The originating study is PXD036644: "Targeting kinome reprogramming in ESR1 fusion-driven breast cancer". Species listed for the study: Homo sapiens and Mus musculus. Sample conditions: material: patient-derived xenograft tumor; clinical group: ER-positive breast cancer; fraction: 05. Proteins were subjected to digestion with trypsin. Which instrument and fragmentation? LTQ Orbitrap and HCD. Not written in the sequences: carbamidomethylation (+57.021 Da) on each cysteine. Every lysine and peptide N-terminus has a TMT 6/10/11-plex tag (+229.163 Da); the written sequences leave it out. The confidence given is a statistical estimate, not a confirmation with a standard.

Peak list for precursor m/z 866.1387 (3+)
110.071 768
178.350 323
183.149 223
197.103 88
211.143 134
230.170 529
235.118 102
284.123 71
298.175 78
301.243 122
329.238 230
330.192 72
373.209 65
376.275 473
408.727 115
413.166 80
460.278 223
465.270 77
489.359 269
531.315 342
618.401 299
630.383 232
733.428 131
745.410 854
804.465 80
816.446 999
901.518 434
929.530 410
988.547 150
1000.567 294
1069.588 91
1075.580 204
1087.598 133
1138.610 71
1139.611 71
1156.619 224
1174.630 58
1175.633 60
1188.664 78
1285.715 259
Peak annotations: 376.275 [y1 +K], 489.359 [y2 +I], 618.401 [y3 +E], 733.428 [y4 +D], 804.465 [y5 +A], 901.518 [y6 +P], 988.547 [y7 +S], 1075.580 [y8 +S], 1188.664 [y9 +L], 1285.715 [y10 +P], 329.238 [b1 +V], 460.278 [b2 +M], 531.315 [b3 +A], 630.383 [b4 +V], 745.410 [b5 +D], 816.446 [b6 +A], 929.530 [b7 +L], 1000.567 [b8 +A], 1087.598 [b9 +S], 1174.630 [b10 +S], 1069.588 [b9-H2O], 1156.619 [b10-H2O], 301.243 [a1], 183.149 [internal PL-CO], 211.143 [internal PL], 235.118 [internal HP], 284.123 [internal PAD], 298.175 [internal PLS], 413.166 [internal PADE], 110.071 [imm(H)], 230.170 [whole tag], 1175.633 [b10 iso1]
Possible sequences:
1) VMAVDALASSHPLSSPADEIK, confident
Modifications: only the fixed ones
Monoisotopic mass: 2595.3984 Da
Precursor error: -1.6 ppm
Matched intensity: 91%
Cleavages seen: 20 of 20
Protein match: Aminopeptidase N (Anpep, P97449)
Observed mass: 2595.394 Da
Stretches of unproven order: none